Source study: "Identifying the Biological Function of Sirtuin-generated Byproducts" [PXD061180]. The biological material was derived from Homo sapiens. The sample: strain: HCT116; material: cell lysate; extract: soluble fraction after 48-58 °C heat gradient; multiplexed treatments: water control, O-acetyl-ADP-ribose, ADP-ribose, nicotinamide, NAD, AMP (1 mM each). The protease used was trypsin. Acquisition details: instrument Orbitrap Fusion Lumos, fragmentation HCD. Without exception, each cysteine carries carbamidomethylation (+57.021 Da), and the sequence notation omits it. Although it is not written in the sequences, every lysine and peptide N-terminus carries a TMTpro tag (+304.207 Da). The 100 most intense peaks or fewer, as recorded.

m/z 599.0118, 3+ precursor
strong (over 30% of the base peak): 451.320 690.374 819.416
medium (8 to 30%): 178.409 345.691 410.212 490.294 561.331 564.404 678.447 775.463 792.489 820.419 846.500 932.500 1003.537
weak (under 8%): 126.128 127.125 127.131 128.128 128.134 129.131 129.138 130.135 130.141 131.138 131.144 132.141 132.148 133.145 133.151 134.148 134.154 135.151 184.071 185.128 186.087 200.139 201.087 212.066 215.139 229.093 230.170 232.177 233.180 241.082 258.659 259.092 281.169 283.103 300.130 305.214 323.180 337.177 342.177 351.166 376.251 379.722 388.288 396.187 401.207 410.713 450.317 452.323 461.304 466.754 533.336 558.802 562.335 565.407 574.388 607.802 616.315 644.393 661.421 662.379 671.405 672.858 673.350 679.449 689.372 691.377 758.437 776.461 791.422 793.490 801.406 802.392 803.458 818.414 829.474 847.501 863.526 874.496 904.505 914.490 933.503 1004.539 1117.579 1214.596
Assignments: 451.320 y1 +K, 564.404 y2 +L, 678.447 y3 +N, 792.489 y4 +N, 863.526 y5 +A, 376.251 b1 +A, 490.294 b2 +N, 561.331 b3 +A, 690.374 b4 +E, 819.416 b5 +E, 932.500 b6 +L, 1003.537 b7 +A, 1117.579 b8 +N, 661.421 y3-NH3, 775.463 y4-NH3, 846.500 y5-NH3, 673.350 b4-NH3, 801.406 b5-H2O, 802.392 b5-NH3, 914.490 b6-H2O, 1214.596 b9-NH3, 533.336 a3, 662.379 a4, 791.422 a5, 904.505 a6, 185.128 internal LA, 186.087 internal NA, 201.087 internal AE, 229.093 internal NN, 241.082 internal EE-H2O, 259.092 internal EE, 300.130 internal ANN, 342.177 internal NNL, 305.214 cleaved tag, 126.128 reporter ion, 127.125 reporter ion, 127.131 reporter ion, 128.128 reporter ion, 128.134 reporter ion, 129.131 reporter ion, 129.138 reporter ion, 130.135 reporter ion, 130.141 reporter ion, 131.138 reporter ion, 131.144 reporter ion, 132.141 reporter ion, 132.148 reporter ion, 133.145 reporter ion, 133.151 reporter ion, 134.148 reporter ion, 134.154 reporter ion, 135.151 reporter ion, 452.323 y1 isotope, 562.335 b3 isotope, 565.407 y2 isotope, 679.449 y3 isotope, 691.377 b4 isotope, 776.461 y4-NH3 isotope, 793.490 y4 isotope, 820.419 b5 isotope, 847.501 y5-NH3 isotope, 933.503 b6 isotope, 1004.539 b7 isotope
Proposed sequence: ANAEELANNLK (prob. 99%)
Formula: C65[13C]14H133N17[15N]4O25; Explained intensity: 82%; Bond coverage: 10 of 10; From protein: ATP-dependent RNA helicase DDX42 (DDX42, Q86XP3); Position in protein: 509-519; Stretches of unproven order: none